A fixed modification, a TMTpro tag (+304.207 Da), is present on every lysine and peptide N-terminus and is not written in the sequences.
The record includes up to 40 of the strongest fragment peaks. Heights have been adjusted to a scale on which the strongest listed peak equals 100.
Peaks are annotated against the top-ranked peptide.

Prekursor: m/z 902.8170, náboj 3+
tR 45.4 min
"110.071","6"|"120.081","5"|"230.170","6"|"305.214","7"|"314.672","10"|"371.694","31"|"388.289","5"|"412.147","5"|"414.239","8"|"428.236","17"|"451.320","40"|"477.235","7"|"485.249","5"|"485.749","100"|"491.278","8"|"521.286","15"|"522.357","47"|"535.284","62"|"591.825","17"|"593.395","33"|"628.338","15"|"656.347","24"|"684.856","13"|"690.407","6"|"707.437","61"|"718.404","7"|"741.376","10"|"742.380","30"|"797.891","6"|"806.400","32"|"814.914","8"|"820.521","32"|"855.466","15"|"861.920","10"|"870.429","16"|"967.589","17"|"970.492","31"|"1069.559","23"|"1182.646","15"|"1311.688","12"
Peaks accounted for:
451.320: y1
522.357: y2
593.395: y3
707.437: y4
820.521: y5
967.589: y6
491.278: b2
628.338: b3
314.672: b3++
742.380: b4
371.694: b4++
855.466: b5
428.236: b5++
970.492: b6
485.749: b6++
1069.559: b7
535.284: b7++
1182.646: b8
591.825: b8++
1311.688: b9
656.347: b9++
684.856: b10++
806.400: b12++
870.429: b13++
690.407: y4-NH3
477.235: b6-NH3++
797.891: b12-NH3++
861.920: b13-NH3++
110.071: imm. H
120.081: imm. F
305.214: cleaved tag
Likeliest peptide: GEHNIDVLEGNEQFINAAK, very high, 99%
Modifications: only the fixed ones; Formula: C106[13C]14H190N28[15N]4O38; Theoretical neutral mass: 2705.4270 Da; Intensity explained: 91%; Protein match: Trypsin (P00761); Species: Sus scrofa; Cleavage: one end was not made by the enzyme; Order taken from the database: G1-E2, N11-E12

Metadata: The sample originates from Mus musculus. Conditions of this sample: extract: streptavidin-enriched biotinylated proteins; fraction: fraction 4. Protease for the digest: trypsin. Fragmentation type: HCD.